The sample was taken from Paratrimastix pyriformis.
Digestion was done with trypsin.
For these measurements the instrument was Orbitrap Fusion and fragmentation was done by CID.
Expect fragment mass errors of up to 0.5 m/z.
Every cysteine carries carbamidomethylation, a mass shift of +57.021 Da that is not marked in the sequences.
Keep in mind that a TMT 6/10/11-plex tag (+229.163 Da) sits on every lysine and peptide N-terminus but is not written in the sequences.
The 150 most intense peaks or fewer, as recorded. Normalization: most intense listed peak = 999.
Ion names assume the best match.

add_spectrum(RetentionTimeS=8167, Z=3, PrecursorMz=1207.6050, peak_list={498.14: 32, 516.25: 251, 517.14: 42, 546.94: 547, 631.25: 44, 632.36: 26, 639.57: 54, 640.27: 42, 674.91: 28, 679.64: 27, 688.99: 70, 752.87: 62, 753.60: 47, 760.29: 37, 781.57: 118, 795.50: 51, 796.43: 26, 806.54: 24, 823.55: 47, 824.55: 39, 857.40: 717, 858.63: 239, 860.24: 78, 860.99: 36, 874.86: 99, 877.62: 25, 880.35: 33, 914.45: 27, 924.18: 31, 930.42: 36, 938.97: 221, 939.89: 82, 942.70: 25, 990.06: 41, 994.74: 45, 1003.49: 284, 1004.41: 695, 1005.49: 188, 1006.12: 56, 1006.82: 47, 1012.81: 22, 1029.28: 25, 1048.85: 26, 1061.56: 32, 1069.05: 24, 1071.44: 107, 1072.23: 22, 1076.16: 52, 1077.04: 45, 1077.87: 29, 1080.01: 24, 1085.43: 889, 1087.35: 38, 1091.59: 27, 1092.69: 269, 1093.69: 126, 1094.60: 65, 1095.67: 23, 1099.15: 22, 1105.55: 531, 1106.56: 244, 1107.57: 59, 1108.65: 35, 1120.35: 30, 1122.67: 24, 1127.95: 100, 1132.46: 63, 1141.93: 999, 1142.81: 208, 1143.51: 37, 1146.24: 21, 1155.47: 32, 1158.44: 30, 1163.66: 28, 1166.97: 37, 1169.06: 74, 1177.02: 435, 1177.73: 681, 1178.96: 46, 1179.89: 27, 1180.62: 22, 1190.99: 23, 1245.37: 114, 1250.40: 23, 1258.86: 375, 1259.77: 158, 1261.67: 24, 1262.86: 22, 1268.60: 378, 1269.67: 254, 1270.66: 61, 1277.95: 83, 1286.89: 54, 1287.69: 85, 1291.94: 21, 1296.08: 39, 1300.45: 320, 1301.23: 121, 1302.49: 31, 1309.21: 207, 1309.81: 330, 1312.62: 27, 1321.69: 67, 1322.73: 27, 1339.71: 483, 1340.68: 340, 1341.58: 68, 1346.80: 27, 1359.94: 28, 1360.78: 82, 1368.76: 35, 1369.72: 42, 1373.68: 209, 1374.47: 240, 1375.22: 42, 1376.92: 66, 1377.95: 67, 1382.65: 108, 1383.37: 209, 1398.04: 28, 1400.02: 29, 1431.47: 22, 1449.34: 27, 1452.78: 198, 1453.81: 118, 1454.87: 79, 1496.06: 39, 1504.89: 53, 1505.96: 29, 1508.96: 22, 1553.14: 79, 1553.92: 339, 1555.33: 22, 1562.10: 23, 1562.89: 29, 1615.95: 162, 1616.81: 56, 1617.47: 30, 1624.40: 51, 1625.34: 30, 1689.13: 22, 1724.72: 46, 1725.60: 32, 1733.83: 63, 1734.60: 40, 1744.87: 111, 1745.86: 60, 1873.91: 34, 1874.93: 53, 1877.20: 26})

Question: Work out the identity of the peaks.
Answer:
y5+: 516.25
y6+ +D: 631.25
y7+ +E: 760.29
y8+ +P: 857.40
y9+ +F: 1004.41
y10+ +T: 1105.55
y11+ +Y: 1268.60
y12+ +A: 1339.71
y13+ +I: 1452.78
y15+ +EY: 1744.87
y16+ +E: 1873.91
b5+: 823.55
b8+ +GPD: 1092.69
b8++: 546.94
b12+: 1504.89
b13++ +G: 781.57
b14++ +W: 874.86
b15++ +E: 938.97
b16++ +E: 1003.49
b17++ +Y: 1085.43
b18++ +I: 1141.93
b19++ +A: 1177.02
b20++ +Y: 1258.86
b21++ +T: 1309.21
b22++ +F: 1382.65
b5-NH3+: 806.54
b21-H2O++: 1300.45
b22-H2O++: 1373.68
y5+ 13C: 517.14
y9+ 13C: 1005.49
b8+ 13C: 1093.69
y10+ 13C: 1106.56
y11+ 13C: 1269.67
y12+ 13C: 1340.68
y13+ 13C: 1453.81
y15+ 13C: 1745.86

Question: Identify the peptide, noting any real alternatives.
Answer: QRPIVGPDGQVQGWEEYIAYTFPEDAAQAR
Confidence: 99%